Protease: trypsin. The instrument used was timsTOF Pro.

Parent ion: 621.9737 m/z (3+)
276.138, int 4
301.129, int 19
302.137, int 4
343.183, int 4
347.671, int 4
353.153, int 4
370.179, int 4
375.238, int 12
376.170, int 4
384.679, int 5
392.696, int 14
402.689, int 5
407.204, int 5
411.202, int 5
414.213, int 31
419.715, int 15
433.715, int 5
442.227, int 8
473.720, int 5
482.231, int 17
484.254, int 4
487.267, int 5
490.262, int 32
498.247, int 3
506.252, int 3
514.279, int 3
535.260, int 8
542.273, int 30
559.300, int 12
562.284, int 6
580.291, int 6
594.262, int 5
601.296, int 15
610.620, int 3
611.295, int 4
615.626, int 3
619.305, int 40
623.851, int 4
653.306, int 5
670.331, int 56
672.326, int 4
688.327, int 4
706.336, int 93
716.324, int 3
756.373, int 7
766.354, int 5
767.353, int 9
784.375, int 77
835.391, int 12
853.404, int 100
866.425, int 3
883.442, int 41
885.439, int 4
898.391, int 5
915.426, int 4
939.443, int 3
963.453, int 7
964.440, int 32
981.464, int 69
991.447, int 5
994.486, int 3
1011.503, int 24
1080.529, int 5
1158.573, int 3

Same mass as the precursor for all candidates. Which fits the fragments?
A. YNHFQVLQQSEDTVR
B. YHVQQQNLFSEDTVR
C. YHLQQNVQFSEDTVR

(C)
How many b and y ions does each candidate match? 5 for A, 12 for B and 17 for C.

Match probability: 99%
Interpreted peaks: 853.404 = y7, 706.336 = y6, 784.375 = b6, 981.464 = y8, 670.331 = b5, 883.442 = b7, 619.305 = y5, 490.262 = y4, 964.440 = y8-17, 414.213 = b3, 542.273 = b4, 1011.503 = b8, 301.129 = b2, 482.231 = y8-18^2+, 601.296 = y5-18, 835.391 = y7-18, 375.238 = y3, 767.353 = b6-17, 442.227 = b7^2+, 963.453 = y8-18, 1080.529 = y9, 653.306 = b5-17, 433.715 = b7-17^2+, 688.327 = y6-18, 484.254 = internal-LQQN, 1158.573 = b9, 514.279 = a4, 506.252 = b8^2+